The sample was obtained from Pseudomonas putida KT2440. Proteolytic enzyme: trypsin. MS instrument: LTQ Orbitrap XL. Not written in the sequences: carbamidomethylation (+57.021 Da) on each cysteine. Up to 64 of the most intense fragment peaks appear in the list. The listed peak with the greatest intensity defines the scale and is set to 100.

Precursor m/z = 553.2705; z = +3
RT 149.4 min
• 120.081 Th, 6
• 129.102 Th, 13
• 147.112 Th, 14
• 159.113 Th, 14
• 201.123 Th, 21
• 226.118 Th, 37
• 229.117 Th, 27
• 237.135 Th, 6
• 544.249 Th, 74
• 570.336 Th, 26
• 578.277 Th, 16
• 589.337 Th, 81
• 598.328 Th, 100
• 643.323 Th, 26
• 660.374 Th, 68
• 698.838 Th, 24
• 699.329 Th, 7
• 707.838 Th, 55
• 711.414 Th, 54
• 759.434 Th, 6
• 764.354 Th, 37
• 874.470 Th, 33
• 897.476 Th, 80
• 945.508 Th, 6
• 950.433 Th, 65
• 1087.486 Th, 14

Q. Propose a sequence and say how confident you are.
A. GSVEVVHWWTSGGEK 0.99

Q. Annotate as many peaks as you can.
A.
- 544.249: y9++
- 950.433: y8
- 707.838: y12++
- 764.354: y7
- 226.118: b3-H2O
- 229.117: VE internal
- 643.323: y11++
- 698.838: y12-H2O++
- 201.123: VE-CO internal
- 578.277: y6
- 1087.486: y9
- 147.112: y1
- 129.102: y1-H2O
- 699.329: y12-NH3++
- 237.135: VH internal
Likely co-fragmented peptide: VREGGVLADVAPTMLK, charge 3, m/z 552.64; its peaks: y5 589.337, b6 598.328, y6 660.374, b7 711.414, y8 874.470, b9 897.476, y9 945.508